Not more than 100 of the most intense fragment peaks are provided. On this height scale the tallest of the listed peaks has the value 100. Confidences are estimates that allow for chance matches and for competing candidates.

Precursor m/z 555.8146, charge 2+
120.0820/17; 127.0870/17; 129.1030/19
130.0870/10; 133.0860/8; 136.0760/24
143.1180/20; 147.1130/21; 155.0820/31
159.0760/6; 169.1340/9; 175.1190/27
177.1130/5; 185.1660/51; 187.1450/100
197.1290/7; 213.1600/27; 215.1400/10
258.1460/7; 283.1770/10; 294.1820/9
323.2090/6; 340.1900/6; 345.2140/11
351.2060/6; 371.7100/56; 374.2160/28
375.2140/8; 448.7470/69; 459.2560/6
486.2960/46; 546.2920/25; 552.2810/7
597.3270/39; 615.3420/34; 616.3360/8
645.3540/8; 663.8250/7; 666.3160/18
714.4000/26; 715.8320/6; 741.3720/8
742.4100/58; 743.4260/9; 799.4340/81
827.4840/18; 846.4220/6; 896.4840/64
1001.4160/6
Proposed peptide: TLPGPVSNPTK
Chance of being right: 99%
Modified residues: none
Calculated mass: 1109.6081 Da
Precursor error: +5.9 ppm
Intensity explained: 56%
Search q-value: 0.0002
Protein: Glutamine synthetase cytosolic isozyme 1-5 (GLN1-5, Q8GXW5)
Position in protein: 39-49
Organism: Arabidopsis thaliana
Marked peaks: 127.0870 -> int(PG-CO), 129.1030 -> y1-H2O+, 130.0870 -> y1-NH3+, 147.1130 -> y1+, 155.0820 -> int(PG), 187.1450 -> a2+, 197.1290 -> b2-H2O+, 215.1400 -> b2+, 294.1820 -> b3-H2O+, 345.2140 -> y3+, 351.2060 -> b4-H2O+, 371.7100 -> y7++, 448.7470 -> y9++, 459.2560 -> y4+, 546.2920 -> y5+, 552.2810 -> int(PGPVSN), 645.3540 -> y6+, 742.4100 -> y7+, 799.4340 -> y8+, 896.4840 -> y9+

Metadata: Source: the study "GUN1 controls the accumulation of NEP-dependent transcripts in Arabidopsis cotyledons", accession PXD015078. Taxonomy: Arabidopsis thaliana. Sample conditions: strain: Col-0; genotype: wild type; material: seedlings (cotyledons); treatment: lincomycin; time: 6 days after sowing; extract: soluble protein fraction. Cleavage enzyme: trypsin. The mass spectrometer was Q Exactive.